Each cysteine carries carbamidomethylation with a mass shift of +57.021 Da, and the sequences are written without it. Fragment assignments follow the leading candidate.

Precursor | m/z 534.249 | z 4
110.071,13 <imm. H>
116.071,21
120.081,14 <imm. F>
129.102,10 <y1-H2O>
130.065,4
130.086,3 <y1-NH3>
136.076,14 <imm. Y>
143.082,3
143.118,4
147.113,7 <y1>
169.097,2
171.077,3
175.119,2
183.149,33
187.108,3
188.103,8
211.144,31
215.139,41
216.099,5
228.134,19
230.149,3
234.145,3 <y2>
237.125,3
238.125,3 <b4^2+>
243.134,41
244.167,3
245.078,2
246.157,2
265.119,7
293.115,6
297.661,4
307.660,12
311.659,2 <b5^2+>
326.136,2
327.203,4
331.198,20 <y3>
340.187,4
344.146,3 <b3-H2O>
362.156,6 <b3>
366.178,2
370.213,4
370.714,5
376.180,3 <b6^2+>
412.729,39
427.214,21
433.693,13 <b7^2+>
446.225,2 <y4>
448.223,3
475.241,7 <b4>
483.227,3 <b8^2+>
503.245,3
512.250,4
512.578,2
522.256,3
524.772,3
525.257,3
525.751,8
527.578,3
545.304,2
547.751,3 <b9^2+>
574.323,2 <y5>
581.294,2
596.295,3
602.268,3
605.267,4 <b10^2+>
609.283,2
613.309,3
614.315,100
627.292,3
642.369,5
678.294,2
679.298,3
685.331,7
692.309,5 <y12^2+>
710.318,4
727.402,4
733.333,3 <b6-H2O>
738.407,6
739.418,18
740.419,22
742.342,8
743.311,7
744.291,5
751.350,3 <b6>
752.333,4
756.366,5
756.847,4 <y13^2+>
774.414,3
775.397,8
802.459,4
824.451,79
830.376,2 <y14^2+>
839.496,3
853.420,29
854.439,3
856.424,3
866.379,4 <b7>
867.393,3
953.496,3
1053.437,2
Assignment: HSHLFEDVEDTSYKDPSK
Confidence in the match: firm
Modified residues: none | Formula: C93H136N24O34 | Monoisotopic mass: 2132.9651 Da | Bonds covered: 13 of 17 | Measured neutral mass: 2132.967 Da | Stretches of unproven order: H1-H3, T11-Y13
Probable co-eluting peptide: IEPIPGESPK (2+, m/z 533.79): b2 243.13, y2 244.17, b3 340.19, y6 614.32, y7 727.40, y8 824.45, y9 953.50

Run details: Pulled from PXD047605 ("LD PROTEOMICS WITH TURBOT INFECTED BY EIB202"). The specimen is from Scophthalmus maximus. The sample: material: liver lipid droplets; time: 48 hours post-injection; treatment: PBS injection (control). Proteolytic enzyme: trypsin. MS instrument: Q Exactive HF | fragmentation: HCD.